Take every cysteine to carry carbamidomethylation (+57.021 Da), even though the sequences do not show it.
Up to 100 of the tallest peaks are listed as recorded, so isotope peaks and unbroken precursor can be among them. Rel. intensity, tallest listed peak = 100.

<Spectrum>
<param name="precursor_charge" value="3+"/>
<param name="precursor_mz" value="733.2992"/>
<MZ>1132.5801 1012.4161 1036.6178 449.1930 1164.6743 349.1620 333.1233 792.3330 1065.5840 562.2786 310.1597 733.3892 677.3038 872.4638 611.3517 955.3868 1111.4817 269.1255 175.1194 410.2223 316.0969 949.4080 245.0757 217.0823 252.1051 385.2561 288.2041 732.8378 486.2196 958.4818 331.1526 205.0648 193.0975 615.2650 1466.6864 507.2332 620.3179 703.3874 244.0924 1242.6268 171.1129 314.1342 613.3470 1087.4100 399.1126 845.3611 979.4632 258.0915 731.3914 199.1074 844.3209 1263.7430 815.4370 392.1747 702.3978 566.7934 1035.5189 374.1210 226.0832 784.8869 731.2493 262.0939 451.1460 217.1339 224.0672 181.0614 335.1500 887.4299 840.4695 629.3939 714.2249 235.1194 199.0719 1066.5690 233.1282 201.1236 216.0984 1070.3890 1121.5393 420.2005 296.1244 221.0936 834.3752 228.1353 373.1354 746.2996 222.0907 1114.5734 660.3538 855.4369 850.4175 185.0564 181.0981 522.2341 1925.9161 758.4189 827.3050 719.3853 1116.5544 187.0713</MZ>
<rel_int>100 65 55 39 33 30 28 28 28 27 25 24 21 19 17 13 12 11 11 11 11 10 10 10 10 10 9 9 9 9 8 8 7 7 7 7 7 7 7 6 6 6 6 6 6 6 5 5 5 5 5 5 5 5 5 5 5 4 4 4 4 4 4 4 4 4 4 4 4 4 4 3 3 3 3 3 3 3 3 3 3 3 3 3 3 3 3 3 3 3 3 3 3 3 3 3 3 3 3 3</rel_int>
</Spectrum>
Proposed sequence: DEEENNLNEVGYDDIGGCR (prob. 0.99)
Mods: only the fixed ones | Mass error: -4.9 ppm | Bond coverage: 14 of 18 | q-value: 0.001 | Protein match: CDC48 protein (SMACR_00109, A0A8S8ZNS3) | Protein positions: 212-230 | Neutral mass: 2196.876 Da | Stretches of unproven order: D1-E2, E4-N6, N8-E9
Peak assignments: y1 = 175.1194, a2 = 217.0823, internal IGG = 228.1353, b2 = 245.0757, y2 = 335.1500, internal EEN = 373.1354, b3 = 374.1210, y3 = 392.1747, y4 = 449.1930, internal GYDD = 451.1460, y5 = 562.2786, y6 = 677.3038, b6-NH3 = 714.2249, b6 = 731.2493, y7 = 792.3330, b7-NH3 = 827.3050, b7 = 844.3209, y8 = 955.3868, y9 = 1012.4161, b9-NH3 = 1070.3890, b9 = 1087.4100, y10 = 1111.4817

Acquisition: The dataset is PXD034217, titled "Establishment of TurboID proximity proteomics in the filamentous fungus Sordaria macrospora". This sample is of Sordaria macrospora origin. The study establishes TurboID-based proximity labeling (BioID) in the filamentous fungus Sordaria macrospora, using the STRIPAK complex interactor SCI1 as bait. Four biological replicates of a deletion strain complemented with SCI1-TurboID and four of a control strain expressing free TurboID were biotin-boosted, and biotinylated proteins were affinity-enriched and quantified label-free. Sample details: material: mycelium; medium: Sordaria Westergaard's medium with 50 nM biotin and 40 mg/L arginine; time: 4 days growth; treatment: biotin boost 10 µM, 30 min; extract: biotin affinity purification (Strep-Tactin). Proteolytic enzyme: trypsin. The spectra were recorded on Q Exactive HF. The software merged each recognised isotope cluster into one peak at charge 1.